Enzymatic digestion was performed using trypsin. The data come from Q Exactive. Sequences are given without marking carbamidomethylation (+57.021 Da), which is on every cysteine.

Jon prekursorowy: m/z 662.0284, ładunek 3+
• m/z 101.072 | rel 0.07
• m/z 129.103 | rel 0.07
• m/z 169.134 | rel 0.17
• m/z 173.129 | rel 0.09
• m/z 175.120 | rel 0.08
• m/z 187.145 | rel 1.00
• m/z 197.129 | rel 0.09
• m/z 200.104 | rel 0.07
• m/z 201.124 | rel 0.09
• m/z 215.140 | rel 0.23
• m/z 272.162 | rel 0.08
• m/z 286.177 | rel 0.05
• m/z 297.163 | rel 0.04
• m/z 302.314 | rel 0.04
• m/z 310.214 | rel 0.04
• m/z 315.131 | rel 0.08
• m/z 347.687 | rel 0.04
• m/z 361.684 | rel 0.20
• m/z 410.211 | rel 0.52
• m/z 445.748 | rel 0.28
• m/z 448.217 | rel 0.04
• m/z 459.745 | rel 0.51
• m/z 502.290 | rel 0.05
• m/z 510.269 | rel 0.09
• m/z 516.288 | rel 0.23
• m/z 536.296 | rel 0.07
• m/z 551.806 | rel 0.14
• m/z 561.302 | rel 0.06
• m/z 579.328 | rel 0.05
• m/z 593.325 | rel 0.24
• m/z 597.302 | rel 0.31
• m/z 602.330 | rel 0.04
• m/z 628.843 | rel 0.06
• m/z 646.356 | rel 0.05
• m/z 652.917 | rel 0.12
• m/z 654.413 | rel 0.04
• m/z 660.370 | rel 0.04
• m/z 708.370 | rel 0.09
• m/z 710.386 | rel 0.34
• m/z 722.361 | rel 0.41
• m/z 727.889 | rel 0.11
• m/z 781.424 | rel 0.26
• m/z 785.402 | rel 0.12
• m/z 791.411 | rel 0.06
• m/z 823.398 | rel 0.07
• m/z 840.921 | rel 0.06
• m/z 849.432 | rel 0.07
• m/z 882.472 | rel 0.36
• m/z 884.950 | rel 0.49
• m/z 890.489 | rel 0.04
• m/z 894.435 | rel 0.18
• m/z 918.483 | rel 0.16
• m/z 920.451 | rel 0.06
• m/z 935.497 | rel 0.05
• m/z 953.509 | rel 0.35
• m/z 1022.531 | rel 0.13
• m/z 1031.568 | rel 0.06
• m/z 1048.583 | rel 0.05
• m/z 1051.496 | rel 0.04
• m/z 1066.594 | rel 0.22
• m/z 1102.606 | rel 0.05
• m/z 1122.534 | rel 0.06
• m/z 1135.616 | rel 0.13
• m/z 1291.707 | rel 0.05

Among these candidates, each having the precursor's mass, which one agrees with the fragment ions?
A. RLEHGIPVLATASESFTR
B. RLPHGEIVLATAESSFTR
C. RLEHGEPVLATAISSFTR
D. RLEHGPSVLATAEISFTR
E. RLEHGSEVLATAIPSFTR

Option C: RLEHGEPVLATAISSFTR. Ion matches (b and y): 6 for A, 4 for B, 20 for C, 6 for D and 6 for E.

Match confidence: confident
Matched peaks:
- 169.13: PV-CO internal
- 173.13: IS-CO internal
- 175.12: y1
- 197.13: PV internal
- 201.12: IS internal
- 272.16: AIS internal
- 286.18: LAT internal
- 297.16: b5 2+
- 310.21: PVL internal
- 361.68: b6 2+
- 410.21: b7 2+
- 459.75: b8 2+
- 510.27: y4
- 516.29: b9 2+
- 536.30: b4
- 551.81: b10 2+
- 597.30: y5
- 602.33: b11 2+
- 628.84: b12-H2O 2+
- 710.39: y6
- 722.36: b6
- 781.42: y7
- 849.43: y16-NH3 2+
- 882.47: y8
- 890.49: a8
- 918.48: b8
- 935.50: y9-H2O
- 953.51: y9
- 1031.57: b9
- 1048.58: y10-H2O
- 1066.59: y10
- 1102.61: b10